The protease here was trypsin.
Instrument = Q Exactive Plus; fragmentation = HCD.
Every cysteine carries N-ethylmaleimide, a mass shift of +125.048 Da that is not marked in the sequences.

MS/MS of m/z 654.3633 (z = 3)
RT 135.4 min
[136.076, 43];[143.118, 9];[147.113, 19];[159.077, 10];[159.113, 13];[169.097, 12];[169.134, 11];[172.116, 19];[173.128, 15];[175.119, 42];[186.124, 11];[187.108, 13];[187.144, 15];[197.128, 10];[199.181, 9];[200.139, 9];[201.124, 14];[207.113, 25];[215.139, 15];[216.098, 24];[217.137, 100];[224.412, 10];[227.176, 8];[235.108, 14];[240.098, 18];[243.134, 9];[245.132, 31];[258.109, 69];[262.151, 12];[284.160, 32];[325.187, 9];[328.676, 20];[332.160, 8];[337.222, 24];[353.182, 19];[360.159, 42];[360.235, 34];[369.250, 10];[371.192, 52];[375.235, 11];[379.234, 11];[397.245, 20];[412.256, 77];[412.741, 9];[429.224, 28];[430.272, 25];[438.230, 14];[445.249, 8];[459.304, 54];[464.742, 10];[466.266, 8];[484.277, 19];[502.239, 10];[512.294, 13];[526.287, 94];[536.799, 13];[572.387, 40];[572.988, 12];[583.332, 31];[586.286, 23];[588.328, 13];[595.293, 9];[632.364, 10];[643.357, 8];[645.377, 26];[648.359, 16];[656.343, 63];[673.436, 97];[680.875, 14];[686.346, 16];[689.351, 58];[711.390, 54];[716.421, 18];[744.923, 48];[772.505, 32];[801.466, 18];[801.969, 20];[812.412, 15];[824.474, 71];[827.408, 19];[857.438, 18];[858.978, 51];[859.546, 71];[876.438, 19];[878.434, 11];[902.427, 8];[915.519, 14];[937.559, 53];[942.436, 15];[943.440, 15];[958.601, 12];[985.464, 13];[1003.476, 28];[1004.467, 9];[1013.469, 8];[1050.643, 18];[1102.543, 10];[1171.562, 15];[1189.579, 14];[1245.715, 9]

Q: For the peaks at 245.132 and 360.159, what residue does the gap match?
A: The observed gap, 115.027, agrees with the residue mass of aspartate (D), 115.027.

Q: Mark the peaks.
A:
175.119,y1 +R
360.235,y3 +GK
459.304,y4 +V
572.387,y5 +L
673.436,y6 +T
337.222,y6(2+)
772.505,y7 +V
430.272,y8(2+) +S
958.601,y9 +V
1245.715,y12 +GET
680.875,y13(2+) +D
744.923,y14(2+) +K
801.466,y15(2+) +I
858.978,y16(2+) +D
572.988,y16(3+)
915.519,y17(2+) +I
245.132,b2 +MI
360.159,b3 +D
902.427,b8
1003.476,b9 +T
502.239,b9(2+)
1102.543,b10 +V
1189.579,b11 +S
595.293,b11(2+)
583.332,b5-H2O
985.464,b9-H2O
1171.562,b11-H2O
586.286,b11-H2O(2+)
686.346,b13-H2O(2+)
217.137,a2
332.160,a3
648.359,precursor-H2O(3+)
801.969,y15(2+) isotope

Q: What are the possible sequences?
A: MIDIKDGETVSVTLVGKR
Estimated confidence: confident